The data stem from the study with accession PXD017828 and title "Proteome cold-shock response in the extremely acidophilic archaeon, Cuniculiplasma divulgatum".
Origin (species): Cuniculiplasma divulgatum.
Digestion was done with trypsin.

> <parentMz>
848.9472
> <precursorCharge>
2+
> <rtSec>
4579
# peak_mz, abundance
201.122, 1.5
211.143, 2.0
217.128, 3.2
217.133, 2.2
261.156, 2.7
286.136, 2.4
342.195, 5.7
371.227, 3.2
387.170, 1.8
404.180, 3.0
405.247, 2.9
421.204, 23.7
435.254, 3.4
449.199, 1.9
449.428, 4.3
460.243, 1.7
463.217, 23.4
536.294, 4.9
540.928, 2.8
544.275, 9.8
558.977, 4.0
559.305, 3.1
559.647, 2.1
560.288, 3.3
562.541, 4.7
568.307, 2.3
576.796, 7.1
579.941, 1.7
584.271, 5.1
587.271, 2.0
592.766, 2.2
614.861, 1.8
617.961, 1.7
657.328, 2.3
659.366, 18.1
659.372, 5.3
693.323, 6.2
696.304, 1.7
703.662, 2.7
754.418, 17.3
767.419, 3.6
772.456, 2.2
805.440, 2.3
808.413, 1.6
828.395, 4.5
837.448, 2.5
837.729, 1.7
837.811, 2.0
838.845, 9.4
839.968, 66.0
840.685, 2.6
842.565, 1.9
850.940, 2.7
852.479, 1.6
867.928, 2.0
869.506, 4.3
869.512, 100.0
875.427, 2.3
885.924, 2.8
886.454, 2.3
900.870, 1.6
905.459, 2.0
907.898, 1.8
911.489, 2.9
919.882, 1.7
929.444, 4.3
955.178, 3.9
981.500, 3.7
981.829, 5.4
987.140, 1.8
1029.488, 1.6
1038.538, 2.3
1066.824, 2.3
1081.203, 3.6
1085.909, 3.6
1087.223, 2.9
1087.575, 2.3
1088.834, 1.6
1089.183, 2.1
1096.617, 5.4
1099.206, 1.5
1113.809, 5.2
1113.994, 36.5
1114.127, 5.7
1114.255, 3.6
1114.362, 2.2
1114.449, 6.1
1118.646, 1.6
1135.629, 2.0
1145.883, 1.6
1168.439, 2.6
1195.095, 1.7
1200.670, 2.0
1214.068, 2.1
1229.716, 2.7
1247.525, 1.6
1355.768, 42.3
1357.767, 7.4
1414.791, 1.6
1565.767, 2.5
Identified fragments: nothing assigned
Peptide call: unassigned